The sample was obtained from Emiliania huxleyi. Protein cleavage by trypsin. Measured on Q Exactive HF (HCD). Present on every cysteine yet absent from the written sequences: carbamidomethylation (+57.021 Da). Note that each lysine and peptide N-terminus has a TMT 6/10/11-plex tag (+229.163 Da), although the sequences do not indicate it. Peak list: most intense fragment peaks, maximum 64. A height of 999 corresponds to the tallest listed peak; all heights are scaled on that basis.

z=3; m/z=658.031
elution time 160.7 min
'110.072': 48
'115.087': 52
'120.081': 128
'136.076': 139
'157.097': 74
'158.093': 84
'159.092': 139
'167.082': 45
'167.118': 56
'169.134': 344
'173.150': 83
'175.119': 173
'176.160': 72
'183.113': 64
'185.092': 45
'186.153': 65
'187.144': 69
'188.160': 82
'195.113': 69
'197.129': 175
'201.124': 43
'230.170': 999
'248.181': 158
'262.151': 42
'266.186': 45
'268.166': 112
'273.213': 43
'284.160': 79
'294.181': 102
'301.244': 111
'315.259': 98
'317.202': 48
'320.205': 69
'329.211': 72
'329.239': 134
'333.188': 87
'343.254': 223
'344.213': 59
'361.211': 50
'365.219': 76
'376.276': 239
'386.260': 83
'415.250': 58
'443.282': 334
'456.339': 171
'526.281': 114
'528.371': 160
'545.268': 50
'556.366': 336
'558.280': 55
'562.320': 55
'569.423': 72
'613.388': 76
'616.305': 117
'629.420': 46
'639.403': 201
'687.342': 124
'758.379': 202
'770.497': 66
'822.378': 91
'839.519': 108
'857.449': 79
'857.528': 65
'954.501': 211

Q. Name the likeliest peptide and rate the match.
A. VGGITLSPPVAAAM[Oxidation]EASR [very high, 99%]

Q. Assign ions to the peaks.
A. {"175.119": "y1", "262.151": "y2", "333.188": "y3", "822.378": "y8", "558.280": "y11++", "329.239": "b1", "386.260": "b2", "443.282": "b3", "556.366": "b4", "770.497": "b6", "857.528": "b7", "158.093": "y1-NH3", "545.268": "y5-CH4SO", "616.305": "y6-CH4SO", "687.342": "y7-CH4SO", "758.379": "y8-CH4SO", "857.449": "y9-CH4SO", "954.501": "y10-CH4SO", "526.281": "y11-CH4SO++", "639.403": "b5-H2O", "839.519": "b7-H2O", "301.244": "a1", "528.371": "a4", "268.166": "internal-PVA", "294.181": "internal-PPV", "365.219": "internal-PPVA", "230.170": "cleaved tag"}